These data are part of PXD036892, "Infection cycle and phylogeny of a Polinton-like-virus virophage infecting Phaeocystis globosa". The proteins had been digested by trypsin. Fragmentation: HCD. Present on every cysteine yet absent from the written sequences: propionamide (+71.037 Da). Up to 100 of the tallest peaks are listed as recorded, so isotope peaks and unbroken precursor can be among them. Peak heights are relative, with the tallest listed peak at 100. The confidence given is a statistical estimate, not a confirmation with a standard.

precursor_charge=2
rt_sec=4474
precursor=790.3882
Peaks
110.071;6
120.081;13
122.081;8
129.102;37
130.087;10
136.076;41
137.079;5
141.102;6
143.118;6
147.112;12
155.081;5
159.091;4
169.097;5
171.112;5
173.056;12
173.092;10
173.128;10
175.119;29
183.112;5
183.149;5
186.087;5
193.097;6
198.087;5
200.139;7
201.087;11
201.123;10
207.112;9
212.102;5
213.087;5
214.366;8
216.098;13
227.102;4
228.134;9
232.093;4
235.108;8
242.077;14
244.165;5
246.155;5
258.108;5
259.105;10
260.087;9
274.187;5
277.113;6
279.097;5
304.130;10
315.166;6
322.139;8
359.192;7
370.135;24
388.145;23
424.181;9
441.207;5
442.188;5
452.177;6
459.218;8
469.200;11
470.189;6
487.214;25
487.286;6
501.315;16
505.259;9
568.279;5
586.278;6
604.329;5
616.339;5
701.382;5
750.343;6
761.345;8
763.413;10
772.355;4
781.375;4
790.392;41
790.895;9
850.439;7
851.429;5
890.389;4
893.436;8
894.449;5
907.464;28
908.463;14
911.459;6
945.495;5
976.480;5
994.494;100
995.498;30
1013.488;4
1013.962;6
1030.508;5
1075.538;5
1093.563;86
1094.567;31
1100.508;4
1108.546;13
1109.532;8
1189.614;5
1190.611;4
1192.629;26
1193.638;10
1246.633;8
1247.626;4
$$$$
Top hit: DGSQVVSGSFDQVVR
ID confidence: 0.99
Chemical formula: C66H106N20O25
Theoretical neutral mass: 1578.7638 Da
Precursor error: -1.2 ppm
Share of listed intensity explained: 59%
Bond coverage: 12 of 14
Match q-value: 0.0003
Residues the ladder does not order: D1-G2, Q12-V13
Fragment matches: 120.081 Imm-F, 173.056 b2, 175.119 y1, 198.087 internal SQ-H2O, 200.139 internal QV-CO, 207.112 internal SF-CO, 216.098 internal SQ, 228.134 internal QV, 232.093 a3, 235.108 internal SF, 242.077 b3-H2O, 260.087 b3, 274.187 y2, 315.166 internal SQV, 370.135 b4-H2O, 388.145 b4, 459.218 a5, 469.200 b5-H2O, 470.189 b5-NH3, 487.214 b5, 501.315 y4, 586.278 b6, 616.339 y5, 763.413 y6, 790.392 prec++, 790.895 prec++ M+1, 850.439 y7, 907.464 y8, 908.463 y8 M+1, 976.480 y9-H2O, 994.494 y9, 995.498 y9 M+1, 1093.563 y10, 1094.567 y10 M+1, 1192.629 y11, 1193.638 y11 M+1